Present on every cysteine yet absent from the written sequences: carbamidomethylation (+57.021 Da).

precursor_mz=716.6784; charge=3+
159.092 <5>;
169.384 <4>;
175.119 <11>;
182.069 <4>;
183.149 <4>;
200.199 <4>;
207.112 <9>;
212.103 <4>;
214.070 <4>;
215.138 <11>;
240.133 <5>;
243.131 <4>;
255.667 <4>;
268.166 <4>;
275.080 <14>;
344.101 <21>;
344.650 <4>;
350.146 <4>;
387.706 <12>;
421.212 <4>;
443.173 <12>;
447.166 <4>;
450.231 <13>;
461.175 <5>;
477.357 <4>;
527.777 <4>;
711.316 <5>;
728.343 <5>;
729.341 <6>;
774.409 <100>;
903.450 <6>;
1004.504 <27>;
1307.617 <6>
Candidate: NCSVPLGISSETEPNISSTR
Posterior probability: 0.90
Alternative assignments: none
Molecular formula: C87H146N26O35S
Calculated mass: 2147.0165 Da
Precursor error: -1.4 ppm
Explained intensity: 74%
Observed mass: 2147.013 Da
Order not shown by the fragments: N1-C2, S3-V4, P5-G7, S9-E11, P14-I16, S17-T19
Peak identities: 175.119 = y1, 212.103 = internal PN, 268.166 = internal PLG, 275.080 = b2, 344.101 = b3-H2O, 387.706 = y7++, 443.173 = b4-H2O, 450.231 = y4, 461.175 = b4, 711.316 = b7-NH3, 728.343 = b7, 774.409 = y7, 903.450 = y8, 1004.504 = y9, 1307.617 = y12

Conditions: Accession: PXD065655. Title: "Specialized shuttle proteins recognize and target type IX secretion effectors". The material is from Flavobacterium johnsoniae. Experimental condition: strain: CJ1827 (streptomycin-resistant derivative of ATCC 17061); material: cell lysate; medium: Casitone Yeast Extract (CYE); extract: anti-GFP co-immunoprecipitation after DSSO cross-linking. The protease here was trypsin. Acquired on Q Exactive Plus. Fragment m/z values are singly charged equivalents where a charge could be assigned, and as recorded otherwise.